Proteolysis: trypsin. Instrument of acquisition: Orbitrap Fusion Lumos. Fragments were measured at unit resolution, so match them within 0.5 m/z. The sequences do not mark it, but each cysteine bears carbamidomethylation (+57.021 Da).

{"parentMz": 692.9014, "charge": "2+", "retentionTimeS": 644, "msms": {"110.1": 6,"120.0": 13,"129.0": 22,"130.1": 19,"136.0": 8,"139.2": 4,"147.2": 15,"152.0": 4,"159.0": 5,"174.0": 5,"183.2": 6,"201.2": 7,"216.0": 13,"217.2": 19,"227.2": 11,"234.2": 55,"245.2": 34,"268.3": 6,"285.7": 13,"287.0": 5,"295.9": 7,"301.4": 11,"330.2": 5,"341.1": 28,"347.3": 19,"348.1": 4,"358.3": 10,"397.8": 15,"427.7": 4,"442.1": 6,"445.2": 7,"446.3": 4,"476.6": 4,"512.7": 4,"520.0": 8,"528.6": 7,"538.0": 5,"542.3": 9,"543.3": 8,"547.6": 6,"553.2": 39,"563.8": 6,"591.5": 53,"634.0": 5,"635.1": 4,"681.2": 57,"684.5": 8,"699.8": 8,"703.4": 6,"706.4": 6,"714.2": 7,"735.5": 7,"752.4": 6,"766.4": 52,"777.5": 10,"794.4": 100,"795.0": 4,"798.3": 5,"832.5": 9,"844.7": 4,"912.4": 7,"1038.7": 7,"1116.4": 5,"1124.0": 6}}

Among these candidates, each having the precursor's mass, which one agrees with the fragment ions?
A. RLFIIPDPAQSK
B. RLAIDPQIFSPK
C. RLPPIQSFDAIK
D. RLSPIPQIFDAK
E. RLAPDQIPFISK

Result: E, RLAPDQIPFISK. Matching b and y ions: 4 for A, 5 for B, 4 for C, 1 for D and 13 for E.

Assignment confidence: firm, 99%
Matched peaks:
ion	m/z
F immonium	120.0
a1 or y1-H2O	129.0
y1	147.2
y2-H2O	216.0
y2-NH3	217.2
y2	234.2
y3-NH3	330.2
b3	341.1
y3	347.3
b7++	397.8
b5	553.2
y5	591.5
b6	681.2
b7-NH3	777.5
b7	794.4
y7	832.5
b9	1038.7